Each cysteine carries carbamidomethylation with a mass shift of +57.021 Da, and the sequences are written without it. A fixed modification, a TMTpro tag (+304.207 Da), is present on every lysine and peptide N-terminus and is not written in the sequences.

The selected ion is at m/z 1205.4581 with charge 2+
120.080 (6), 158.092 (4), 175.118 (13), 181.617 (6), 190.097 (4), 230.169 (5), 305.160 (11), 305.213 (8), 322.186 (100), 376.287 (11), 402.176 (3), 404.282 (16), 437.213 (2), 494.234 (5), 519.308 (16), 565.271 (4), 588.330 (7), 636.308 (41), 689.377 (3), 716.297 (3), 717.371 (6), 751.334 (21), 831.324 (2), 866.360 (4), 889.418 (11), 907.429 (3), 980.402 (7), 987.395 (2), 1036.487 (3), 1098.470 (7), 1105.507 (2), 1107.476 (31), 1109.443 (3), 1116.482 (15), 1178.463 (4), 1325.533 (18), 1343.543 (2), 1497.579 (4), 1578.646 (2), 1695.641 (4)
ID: VDS(ph)EGDFS(ph)ENDDAAGDFR [0.99]
Chemical formula: C87[13C]7H139N23[15N]2O45P2; Explained intensity: 78%; Backbone bonds with an ion: 13 of 17; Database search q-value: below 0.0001; Protein: A-kinase anchor protein 8 (AKAP8, O43823); Species: Homo sapiens; Residues whose order the peaks leave open: S3-D6, F7-S8
Matched peaks: [(175.118, "y1"), (322.186, "y2"), (437.213, "y3"), (494.234, "y4"), (565.271, "y5"), (636.308, "y6"), (751.334, "y7"), (866.360, "y8"), (980.402, "y9"), (1109.443, "y10"), (404.282, "b1"), (519.308, "b2"), (987.395, "b6"), (158.092, "y1-17"), (305.160, "y2-17"), (1178.463, "y11-98"), (1325.533, "y12-98"), (1497.579, "y14-98"), (588.330, "b3-98"), (717.371, "b4-98"), (889.418, "b6-98"), (1036.487, "b7-98"), (376.287, "a1"), (120.080, "immonium F"), (305.213, "intact tag")]

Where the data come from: The specimen is from Homo sapiens. Experimental condition: strain: RPE1; material: cells; tmt mix: wild type and Cdh1 mutant, barasertib and untreated. Digestion was done with trypsin. Instrument = Orbitrap Eclipse; fragmentation = HCD.